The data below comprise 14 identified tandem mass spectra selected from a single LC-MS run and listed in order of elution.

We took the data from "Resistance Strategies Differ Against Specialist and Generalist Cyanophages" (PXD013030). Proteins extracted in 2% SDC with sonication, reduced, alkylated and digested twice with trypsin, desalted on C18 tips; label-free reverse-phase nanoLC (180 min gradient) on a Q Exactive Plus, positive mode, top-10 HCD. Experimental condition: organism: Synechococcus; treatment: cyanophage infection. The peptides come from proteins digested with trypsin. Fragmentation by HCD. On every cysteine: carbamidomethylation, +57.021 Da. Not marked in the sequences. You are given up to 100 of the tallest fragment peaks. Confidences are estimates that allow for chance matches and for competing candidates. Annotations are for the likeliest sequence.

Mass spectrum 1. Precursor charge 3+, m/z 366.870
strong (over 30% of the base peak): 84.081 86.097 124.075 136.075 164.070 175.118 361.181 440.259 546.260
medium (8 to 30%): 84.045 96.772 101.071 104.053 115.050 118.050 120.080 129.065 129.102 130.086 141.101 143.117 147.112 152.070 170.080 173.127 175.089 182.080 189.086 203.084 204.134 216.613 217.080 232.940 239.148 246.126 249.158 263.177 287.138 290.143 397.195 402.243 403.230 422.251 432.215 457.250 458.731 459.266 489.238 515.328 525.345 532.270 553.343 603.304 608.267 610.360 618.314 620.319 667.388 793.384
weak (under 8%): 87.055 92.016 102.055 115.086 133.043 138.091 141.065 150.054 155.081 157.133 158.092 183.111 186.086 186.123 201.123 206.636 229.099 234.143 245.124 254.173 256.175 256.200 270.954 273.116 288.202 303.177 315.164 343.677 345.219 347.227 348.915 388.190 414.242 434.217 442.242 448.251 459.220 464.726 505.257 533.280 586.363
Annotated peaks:
86.097  immonium L/I
120.080  b(2)-NH3(2+)
158.092  y(1)-NH3
175.118  y(1)
186.086  int GGA
216.613  y(4)(2+)
239.148  b(2)-NH3
245.124  y(5)(2+)
256.175  b(2)
273.116  y(2)-NH3
290.143  y(2)
315.164  int SLGG
361.181  y(3)
422.251  b(4)-H2O
432.215  y(4)
440.259  b(4)
489.238  y(5)
525.345  a(5)
546.260  y(6)
553.343  b(5)
610.360  b(6)
667.388  b(7)
Ranked matches:
- VRPSLGGAADR (prob. 99%)

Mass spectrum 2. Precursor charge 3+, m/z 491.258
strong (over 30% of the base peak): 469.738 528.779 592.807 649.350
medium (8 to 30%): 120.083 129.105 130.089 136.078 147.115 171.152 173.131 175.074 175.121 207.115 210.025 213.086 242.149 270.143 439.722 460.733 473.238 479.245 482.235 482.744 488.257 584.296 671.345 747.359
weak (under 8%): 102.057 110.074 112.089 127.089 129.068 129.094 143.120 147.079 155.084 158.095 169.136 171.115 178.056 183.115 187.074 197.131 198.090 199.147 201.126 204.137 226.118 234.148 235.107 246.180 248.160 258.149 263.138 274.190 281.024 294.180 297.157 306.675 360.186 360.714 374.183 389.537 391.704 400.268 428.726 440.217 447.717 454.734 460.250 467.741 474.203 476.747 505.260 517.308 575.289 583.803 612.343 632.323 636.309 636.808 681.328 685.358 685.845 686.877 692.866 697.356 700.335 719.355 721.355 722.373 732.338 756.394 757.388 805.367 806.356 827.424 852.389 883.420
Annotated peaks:
270.143  b(3)-H2O
428.726  y(7)(2+)
479.245  y(8)(2+)
488.257  y(4)
528.779  y(9)(2+)
583.803  y(10)-H2O(2+)
584.296  y(10)-NH3(2+)
592.807  y(10)(2+)
649.350  y(11)(2+)
692.866  y(12)(2+)
700.335  y(6)
Ranked matches:
- SSIQVTRPDGQQR (prob. 99%)

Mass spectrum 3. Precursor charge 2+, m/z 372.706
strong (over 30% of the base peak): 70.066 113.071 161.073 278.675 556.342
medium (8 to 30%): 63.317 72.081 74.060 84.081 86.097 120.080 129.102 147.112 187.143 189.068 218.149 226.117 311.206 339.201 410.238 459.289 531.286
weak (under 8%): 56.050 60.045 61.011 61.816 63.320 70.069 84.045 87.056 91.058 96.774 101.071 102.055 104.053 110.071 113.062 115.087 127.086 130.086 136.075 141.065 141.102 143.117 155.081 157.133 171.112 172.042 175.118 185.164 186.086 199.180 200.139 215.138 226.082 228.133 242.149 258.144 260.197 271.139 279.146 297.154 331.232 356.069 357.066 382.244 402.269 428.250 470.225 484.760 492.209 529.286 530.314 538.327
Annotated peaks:
70.066  immonium P
84.081  immonium K-NH3
86.097  immonium L/I
104.053  immonium M
127.086  int PG-CO
129.102  y(1)-H2O
130.086  y(1)-NH3
147.112  y(1)
155.081  int PG
161.073  a(2)
189.068  b(2)
200.139  y(2)-H2O
218.149  y(2)
226.117  int PGA
242.149  int GAI
278.675  y(6)(2+)
331.232  y(3)
339.201  int PGAI
402.269  y(4)
410.238  int PGAIA
459.289  y(5)
556.342  y(6)
Ranked matches:
- GMPGAIAK (prob. 99%)

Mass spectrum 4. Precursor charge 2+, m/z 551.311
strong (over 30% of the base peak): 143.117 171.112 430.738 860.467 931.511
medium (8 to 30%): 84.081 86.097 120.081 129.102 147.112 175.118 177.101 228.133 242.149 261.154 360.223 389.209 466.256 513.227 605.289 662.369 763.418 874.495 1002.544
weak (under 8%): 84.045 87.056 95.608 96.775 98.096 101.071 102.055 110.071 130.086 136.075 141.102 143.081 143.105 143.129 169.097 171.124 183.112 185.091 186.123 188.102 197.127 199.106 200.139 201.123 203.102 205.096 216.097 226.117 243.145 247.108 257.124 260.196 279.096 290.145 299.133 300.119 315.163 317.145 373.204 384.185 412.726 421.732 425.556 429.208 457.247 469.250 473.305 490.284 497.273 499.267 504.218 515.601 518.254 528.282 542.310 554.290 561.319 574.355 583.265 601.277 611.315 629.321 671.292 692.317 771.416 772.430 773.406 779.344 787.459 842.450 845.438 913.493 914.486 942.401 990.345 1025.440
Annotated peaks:
84.045  immonium E-H2O
84.081  immonium K-NH3
86.097  immonium L/I
102.055  immonium E
129.102  y(1)-H2O
130.086  y(1)-NH3
141.102  int AP-CO
143.081  int AA
143.117  a(2)
147.112  y(1)
169.097  int AP
171.112  b(2)
185.091  int TT-H2O
199.106  int PT
203.102  int TT
242.149  b(3)
260.196  y(2)
373.204  y(7)-H2O(2+)
421.732  y(8)-H2O(2+)
430.738  y(8)(2+)
457.247  y(9)-H2O(2+)
466.256  y(9)(2+)
490.284  y(4)
561.319  y(5)
601.277  int PTTATE
662.369  y(6)
763.418  y(7)
860.467  y(8)
913.493  y(9)-H2O
914.486  y(9)-NH3
931.511  y(9)
1002.544  y(10)
Ranked matches:
- VAAPTTATELK (prob. 99%)

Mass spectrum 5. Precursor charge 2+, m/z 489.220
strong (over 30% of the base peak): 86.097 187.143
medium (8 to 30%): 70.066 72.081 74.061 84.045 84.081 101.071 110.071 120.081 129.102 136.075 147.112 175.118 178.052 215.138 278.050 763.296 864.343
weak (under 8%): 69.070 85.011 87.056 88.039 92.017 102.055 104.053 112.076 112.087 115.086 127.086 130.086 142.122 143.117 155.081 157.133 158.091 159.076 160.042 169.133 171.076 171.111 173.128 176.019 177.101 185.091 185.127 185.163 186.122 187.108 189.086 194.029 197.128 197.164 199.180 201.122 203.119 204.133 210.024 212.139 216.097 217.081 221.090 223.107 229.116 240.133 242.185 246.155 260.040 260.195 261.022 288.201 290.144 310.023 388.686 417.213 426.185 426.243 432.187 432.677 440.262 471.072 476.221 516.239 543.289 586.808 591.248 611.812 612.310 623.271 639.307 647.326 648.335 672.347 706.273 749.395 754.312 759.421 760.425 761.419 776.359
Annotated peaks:
74.061  immonium T
86.097  immonium L/I
88.039  immonium D
112.087  immonium R-NH3
158.091  y(1)-NH3
175.118  y(1)
187.143  a(2)
197.128  b(2)-H2O
215.138  b(2)
290.144  y(2)
432.677  y(7)(2+)
476.221  y(3)
591.248  y(4)
706.273  y(5)
763.296  y(6)
864.343  y(7)
Ranked matches:
- ITGDDWDR (prob. 99%)

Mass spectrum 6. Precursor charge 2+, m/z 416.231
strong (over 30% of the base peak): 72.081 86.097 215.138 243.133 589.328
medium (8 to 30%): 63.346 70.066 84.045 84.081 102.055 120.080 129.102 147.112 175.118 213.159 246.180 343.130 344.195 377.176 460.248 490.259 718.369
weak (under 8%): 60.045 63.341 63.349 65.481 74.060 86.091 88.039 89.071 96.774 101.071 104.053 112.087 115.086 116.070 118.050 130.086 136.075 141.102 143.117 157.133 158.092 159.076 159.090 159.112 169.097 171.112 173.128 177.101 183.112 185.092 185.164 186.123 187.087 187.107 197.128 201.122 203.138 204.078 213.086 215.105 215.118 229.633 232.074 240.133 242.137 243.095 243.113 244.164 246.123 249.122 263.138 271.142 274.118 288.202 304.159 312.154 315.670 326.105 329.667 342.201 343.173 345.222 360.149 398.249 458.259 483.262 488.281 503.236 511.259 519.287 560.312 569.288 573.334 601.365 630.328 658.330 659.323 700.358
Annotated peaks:
60.045  immonium S
72.081  immonium V
84.045  immonium E-H2O
86.097  immonium L/I
88.039  immonium D
102.055  immonium E
112.087  immonium R-NH3
158.092  y(1)-NH3
173.128  int LS-CO
175.118  y(1)
183.112  int LS-H2O
185.164  int VL-CO
201.122  int LS
213.159  int VL
215.138  a(2)
243.133  b(2)
342.201  b(3)
360.149  y(3)-NH3
377.176  y(3)
490.259  y(4)
589.328  y(5)
700.358  y(6)-H2O
718.369  y(6)
Ranked matches:
- LEVLSDR (prob. 95%)

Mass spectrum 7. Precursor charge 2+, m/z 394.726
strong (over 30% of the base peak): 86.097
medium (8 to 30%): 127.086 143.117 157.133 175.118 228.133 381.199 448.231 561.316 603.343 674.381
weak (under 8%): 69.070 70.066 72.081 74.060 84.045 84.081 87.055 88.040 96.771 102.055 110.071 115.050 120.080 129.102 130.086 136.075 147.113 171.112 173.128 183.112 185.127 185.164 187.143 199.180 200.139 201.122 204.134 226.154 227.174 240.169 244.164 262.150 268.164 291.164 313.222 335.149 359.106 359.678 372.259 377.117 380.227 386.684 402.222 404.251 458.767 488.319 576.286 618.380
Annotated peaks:
86.097  immonium L/I
87.055  a(2)
115.050  b(2)
143.117  int GL-CO
171.112  int GL
175.118  y(1)
199.180  int LI-CO
200.139  a(3)
227.174  int LI
228.133  b(3)
335.149  y(2)
448.231  y(3)
561.316  y(4)
Ranked matches:
- GGLILCR (prob. 95%)

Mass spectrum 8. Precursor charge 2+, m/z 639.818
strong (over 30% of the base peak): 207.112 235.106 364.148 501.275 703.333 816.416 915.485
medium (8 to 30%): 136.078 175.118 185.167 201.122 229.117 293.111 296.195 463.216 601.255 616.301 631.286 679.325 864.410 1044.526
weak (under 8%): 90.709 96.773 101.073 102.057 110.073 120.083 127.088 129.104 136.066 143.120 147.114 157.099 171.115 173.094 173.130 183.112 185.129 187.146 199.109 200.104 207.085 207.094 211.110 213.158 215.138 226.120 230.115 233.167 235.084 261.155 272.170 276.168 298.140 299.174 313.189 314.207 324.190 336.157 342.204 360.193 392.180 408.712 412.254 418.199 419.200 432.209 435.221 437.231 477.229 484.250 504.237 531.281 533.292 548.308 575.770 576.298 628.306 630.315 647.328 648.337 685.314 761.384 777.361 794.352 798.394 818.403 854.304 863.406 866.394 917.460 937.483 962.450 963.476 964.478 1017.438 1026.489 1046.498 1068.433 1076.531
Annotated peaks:
175.118  y(1)
183.112  int LS-H2O
201.122  int LS
207.112  a(2)
213.158  int VL
229.117  int EV
235.106  b(2)
276.168  y(2)
293.111  int YE
336.157  a(3)
364.148  b(3)
392.180  int YEV
408.712  y(7)(2+)
435.221  a(4)
463.216  b(4)
484.250  y(4)-NH3
501.275  y(4)
548.308  a(5)
576.298  b(5)
616.301  y(5)
703.333  y(6)
816.416  y(7)
915.485  y(8)
1044.526  y(9)
Ranked matches:
- AYEVLSDPQTR (prob. 99%)

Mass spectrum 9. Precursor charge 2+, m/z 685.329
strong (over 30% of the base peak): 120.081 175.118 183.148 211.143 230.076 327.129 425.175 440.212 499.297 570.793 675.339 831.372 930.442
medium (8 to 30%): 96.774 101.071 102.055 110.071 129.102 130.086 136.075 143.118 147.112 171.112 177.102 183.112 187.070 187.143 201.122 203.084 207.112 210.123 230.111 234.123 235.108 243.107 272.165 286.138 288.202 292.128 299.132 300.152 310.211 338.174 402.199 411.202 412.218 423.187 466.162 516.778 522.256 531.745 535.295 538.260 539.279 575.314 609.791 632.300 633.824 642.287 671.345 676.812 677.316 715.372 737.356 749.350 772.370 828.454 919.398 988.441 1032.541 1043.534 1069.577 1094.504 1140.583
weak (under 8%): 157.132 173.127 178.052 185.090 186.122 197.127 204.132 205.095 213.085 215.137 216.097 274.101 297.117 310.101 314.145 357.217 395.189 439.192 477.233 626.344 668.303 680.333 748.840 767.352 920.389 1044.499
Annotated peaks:
175.118  y(1)
230.076  b(2)
288.202  y(2)
299.132  a(3)
310.101  b(3)-NH3
310.211  int PLV
327.129  b(3)
412.218  a(4)
423.187  b(4)-NH3
440.212  b(4)
499.297  y(4)
522.256  b(5)-NH3
539.279  b(5)
570.793  y(10)(2+)
642.287  int PLVCGD
671.345  y(6)
676.812  parent-NH3(2+)
677.316  parent-NH3(2+) M+1
831.372  y(7)
930.442  y(8)
1043.534  y(9)
1140.583  y(10)
Ranked matches:
- DNPLVCGDPNIR (prob. 99%)

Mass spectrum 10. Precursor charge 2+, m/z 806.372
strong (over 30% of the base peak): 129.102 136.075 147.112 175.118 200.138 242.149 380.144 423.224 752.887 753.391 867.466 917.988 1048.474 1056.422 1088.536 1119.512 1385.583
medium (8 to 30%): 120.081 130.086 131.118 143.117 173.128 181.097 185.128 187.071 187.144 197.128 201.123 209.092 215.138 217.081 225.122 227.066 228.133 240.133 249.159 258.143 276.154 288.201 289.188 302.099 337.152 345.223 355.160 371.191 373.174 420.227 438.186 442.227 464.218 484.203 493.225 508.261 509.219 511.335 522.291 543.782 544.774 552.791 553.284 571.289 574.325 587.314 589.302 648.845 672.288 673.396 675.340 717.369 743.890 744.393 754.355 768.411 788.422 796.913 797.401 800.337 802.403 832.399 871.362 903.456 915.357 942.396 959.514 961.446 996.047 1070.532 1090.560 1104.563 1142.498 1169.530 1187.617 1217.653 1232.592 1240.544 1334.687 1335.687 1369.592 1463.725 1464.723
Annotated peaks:
129.102  y(1)-H2O
130.086  y(1)-NH3
136.075  immonium Y
147.112  y(1)
217.081  b(2)
380.144  b(3)
493.225  b(4)
717.369  y(6)
832.399  y(7)
961.446  y(8)
1048.474  y(9)
1119.512  y(10)
1232.592  y(11)
Ranked matches:
- TDYLASEDDNELVK (prob. 99%)

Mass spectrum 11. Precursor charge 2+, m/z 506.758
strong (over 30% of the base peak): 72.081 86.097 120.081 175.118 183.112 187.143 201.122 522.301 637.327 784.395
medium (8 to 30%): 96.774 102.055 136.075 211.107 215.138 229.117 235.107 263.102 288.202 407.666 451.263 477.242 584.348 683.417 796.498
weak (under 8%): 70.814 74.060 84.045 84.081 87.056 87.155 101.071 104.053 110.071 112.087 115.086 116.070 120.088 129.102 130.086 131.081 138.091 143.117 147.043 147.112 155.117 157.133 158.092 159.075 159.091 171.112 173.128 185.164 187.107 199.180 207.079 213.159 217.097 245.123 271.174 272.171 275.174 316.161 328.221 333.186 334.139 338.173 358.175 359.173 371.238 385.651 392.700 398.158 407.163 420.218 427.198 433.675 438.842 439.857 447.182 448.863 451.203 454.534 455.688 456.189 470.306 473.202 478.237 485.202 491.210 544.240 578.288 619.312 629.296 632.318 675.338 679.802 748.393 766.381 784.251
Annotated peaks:
72.081  immonium V
84.045  immonium E-H2O
86.097  immonium L/I
102.055  a(1)
112.087  immonium R-NH3
120.081  immonium F
136.075  immonium Y
158.092  y(1)-NH3
175.118  y(1)
201.122  a(2)
211.107  b(2)-H2O
229.117  b(2)
235.107  int AY
263.102  int FD
271.174  y(2)-NH3
288.202  y(2)
334.139  int FDA
358.175  b(3)-H2O
392.700  y(6)(2+)
451.263  y(3)
473.202  b(4)-H2O
491.210  b(4)
522.301  y(4)
544.240  b(5)-H2O
619.312  y(5)-H2O
637.327  y(5)
766.381  y(6)-H2O
784.395  y(6)
Ranked matches:
- EVFDAYLR (prob. 99%)
Likely co-fragmented peptide: TLLVNVVPR (2+), giving b(2) 215.138, y(2) 272.171, b(3) 328.221, y(3) 371.238, y(4) 470.306, y(5) 584.348, y(6) 683.417, y(7) 796.498

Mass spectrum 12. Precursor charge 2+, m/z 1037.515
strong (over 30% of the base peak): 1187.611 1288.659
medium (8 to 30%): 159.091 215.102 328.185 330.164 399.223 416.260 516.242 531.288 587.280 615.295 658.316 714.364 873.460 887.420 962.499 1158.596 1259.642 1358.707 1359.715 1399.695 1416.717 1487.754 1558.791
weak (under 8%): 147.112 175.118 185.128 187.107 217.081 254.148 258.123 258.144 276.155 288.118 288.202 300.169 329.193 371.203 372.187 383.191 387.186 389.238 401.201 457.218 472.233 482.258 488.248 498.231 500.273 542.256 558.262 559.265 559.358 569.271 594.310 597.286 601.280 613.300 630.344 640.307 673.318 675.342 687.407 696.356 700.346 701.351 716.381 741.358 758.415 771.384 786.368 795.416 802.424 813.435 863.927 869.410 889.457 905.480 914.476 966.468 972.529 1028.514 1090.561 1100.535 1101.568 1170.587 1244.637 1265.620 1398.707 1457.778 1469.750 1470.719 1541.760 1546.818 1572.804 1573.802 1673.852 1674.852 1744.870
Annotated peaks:
159.091  immonium W
175.118  y(1)
217.081  b(2)
258.123  int WA
288.202  y(2)
300.169  int LW
330.164  b(3)
372.187  int AAQT
416.260  y(3)
457.218  int WAAQ
488.248  a(4)
498.231  b(4)-H2O
516.242  b(4)
531.288  y(4)
558.262  int PQGFQ
569.271  b(5)-H2O
587.280  b(5)
594.310  y(10)(2+)
640.307  b(6)-H2O
658.316  b(6)
700.346  y(12)-NH3(2+)
758.415  y(6)
771.384  y(14)-NH3(2+)
786.368  b(7)
863.927  y(15)-H2O(2+)
869.410  b(8)-H2O
887.420  b(8)
905.480  y(7)
962.499  y(8)
966.468  b(9)-H2O
1028.514  parent-H2O(2+)
1090.561  y(9)
1170.587  y(10)-NH3
1187.611  y(10)
1288.659  y(11)
1398.707  y(12)-H2O
1399.695  y(12)-NH3
1416.717  y(12)
1469.750  y(13)-H2O
1470.719  y(13)-NH3
1487.754  y(13)
1541.760  y(14)-NH3
1558.791  y(14)
1744.870  y(15)
Ranked matches:
- SELWAAQTPQGFQVDQLR (prob. 99%)
Likely co-fragmented peptide: DVLATDVVTGEVADQGLIEK (2+), giving y(1) 147.112, b(2) 215.102, y(2) 276.155, b(3) 328.185, y(3) 389.238, b(4) 399.223, b(5) 500.273, b(6) 615.295, b(7) 714.364, y(7) 802.424, b(8) 813.435, y(8) 873.460, b(9) 914.476, y(9) 972.529, b(11) 1100.535, y(10) 1101.568, y(11) 1158.596, y(12) 1259.642, y(13) 1358.707, y(14) 1457.778, y(15) 1572.804, y(16) 1673.852

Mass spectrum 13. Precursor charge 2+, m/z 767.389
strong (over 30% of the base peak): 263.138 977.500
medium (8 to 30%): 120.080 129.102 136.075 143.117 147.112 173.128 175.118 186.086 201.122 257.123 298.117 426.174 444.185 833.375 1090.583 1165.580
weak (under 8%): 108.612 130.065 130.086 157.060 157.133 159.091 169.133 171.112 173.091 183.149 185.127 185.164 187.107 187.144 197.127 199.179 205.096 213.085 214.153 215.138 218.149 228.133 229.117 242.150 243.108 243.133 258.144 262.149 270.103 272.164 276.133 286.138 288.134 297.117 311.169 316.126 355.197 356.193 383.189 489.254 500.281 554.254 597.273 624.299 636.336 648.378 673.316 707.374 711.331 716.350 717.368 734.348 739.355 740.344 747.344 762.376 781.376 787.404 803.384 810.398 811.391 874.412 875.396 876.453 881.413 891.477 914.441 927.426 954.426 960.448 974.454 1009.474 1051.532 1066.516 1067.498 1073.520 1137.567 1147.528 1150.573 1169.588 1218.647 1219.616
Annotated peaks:
136.075  immonium Y
159.091  immonium W
175.118  y(1)
262.149  y(2)
288.134  a(2)
298.117  b(2)-H2O
311.169  int PVN
316.126  b(2)
426.174  b(3)-H2O
444.185  b(3)
489.254  y(8)(2+)
554.254  y(4)
781.376  y(6)
977.500  y(8)
1090.583  y(9)
1218.647  y(10)
Ranked matches:
- EWQIPVNIYESR (prob. 99%)

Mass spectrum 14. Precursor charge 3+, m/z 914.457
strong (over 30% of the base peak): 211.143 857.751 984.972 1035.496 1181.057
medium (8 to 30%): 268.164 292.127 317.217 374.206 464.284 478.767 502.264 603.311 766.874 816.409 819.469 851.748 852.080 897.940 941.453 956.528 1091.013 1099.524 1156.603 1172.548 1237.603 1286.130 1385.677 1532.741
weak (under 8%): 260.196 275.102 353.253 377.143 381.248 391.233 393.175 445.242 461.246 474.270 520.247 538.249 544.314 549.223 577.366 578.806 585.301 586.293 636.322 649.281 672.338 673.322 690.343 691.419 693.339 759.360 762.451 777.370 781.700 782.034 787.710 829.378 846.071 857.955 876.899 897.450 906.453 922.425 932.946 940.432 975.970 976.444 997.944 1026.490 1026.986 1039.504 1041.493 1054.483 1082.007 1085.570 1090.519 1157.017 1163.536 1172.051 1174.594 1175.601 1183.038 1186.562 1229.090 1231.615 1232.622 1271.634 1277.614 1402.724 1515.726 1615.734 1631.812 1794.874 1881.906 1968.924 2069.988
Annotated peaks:
211.143  int PI
260.196  y(2)
268.164  b(3)
292.127  int YQ
317.217  y(3)
353.253  a(4)
374.206  int PIY
377.143  int FND
381.248  b(4)
393.175  int YQT
464.284  y(4)
478.767  y(9)(2+)
502.264  int PIYQ
544.314  b(5)
577.366  y(5)
578.806  y(11)(2+)
603.311  int PIYQT
636.322  y(12)(2+)
690.343  int PIYQTS
693.339  y(13)(2+)
762.451  y(7)
766.874  y(14)(2+)
816.409  y(15)(2+)
819.469  y(8)
857.751  y(23)(3+)
897.940  y(16)(2+)
932.946  y(17)-NH3(2+)
941.453  y(17)(2+)
956.528  y(9)
975.970  y(18)-H2O(2+)
984.972  y(18)(2+)
1026.490  y(19)-H2O(2+)
1026.986  y(19)-NH3(2+)
1035.496  y(19)(2+)
1085.570  y(10)
1090.519  y(20)-H2O(2+)
1091.013  y(20)-NH3(2+)
1099.524  y(20)(2+)
1156.603  y(11)
1172.051  y(21)-H2O(2+)
1172.548  y(21)-NH3(2+)
1181.057  y(21)(2+)
1229.090  y(22)-NH3(2+)
1237.603  y(22)(2+)
1271.634  y(12)
1277.614  y(23)-NH3(2+)
1286.130  y(23)(2+)
1385.677  y(13)
1515.726  y(14)-NH3
1532.741  y(14)
1631.812  y(15)
1794.874  y(16)
1881.906  y(17)
1968.924  y(18)
2069.988  y(19)
Ranked matches:
- AVPIYQTSSYVFNDAEHGANLFGLK (prob. 99%)